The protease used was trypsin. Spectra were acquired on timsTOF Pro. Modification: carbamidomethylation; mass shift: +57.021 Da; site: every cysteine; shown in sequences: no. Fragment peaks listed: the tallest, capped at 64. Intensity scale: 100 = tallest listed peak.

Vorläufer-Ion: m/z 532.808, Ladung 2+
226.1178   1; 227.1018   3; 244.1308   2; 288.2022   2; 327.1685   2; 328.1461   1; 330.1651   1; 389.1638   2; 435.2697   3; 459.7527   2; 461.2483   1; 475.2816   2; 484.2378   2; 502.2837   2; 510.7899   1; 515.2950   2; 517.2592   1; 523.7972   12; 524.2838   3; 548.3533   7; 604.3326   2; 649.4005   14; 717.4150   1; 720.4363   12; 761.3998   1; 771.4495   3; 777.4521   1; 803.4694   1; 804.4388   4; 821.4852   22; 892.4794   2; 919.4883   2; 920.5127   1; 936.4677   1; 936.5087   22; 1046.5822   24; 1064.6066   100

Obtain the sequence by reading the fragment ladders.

At charge 2+, a precursor m/z of 532.808 gives a neutral mass of 1063.601 Da.

y-ion ladder, read starting at the C-terminus, from H2O plus a proton (19.018):
y2 288.2022: +269.1844 = a gap that could be L/I + R
y3 435.2697: +147.0675 = F
y4 548.3533: +113.0836 = L/I
y5 649.4005: +101.0472 = T
y6 720.4363: +71.0358 = A
y7 821.4852: +101.0489 = T
y8 936.5087: +115.0235 = D
Spacing between the final y ion and MH+: 128.10 = K

With a proton (1.007) as the starting point, the b ladder from the N-terminus reads:
b2 244.1308: +243.1235 = a gap that could be D + K, or R + S
b 517.2592: +273.1284 = a gap that could be C(+57.02) + L/I, or S + W

What the steps support is KDTATLF[269.1844 Da]; they leave the rest open. I and L are not distinguished.

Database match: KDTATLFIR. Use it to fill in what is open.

269.1844 = IR (calculated 269.185)
Its calculated mass is 1063.603 Da, and the precursor gives 1063.601.

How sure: firm
Peak identities:
* 226.1178 = b2-H2O
* 227.1018 = b2-NH3
* 244.1308 = b2
* 288.2022 = y2
* 327.1685 = b3-H2O
* 328.1461 = b3-NH3
* 389.1638 = DTAT internal
* 435.2697 = y3
* 459.7527 = y8-H2O^2
* 517.2592 = b5
* 523.7972 = p-H2O^2
* 548.3533 = y4
* 649.4005 = y5
* 720.4363 = y6
* 803.4694 = y7-H2O
* 821.4852 = y7
* 919.4883 = y8-NH3
* 936.5087 = y8
* 1064.6066 = p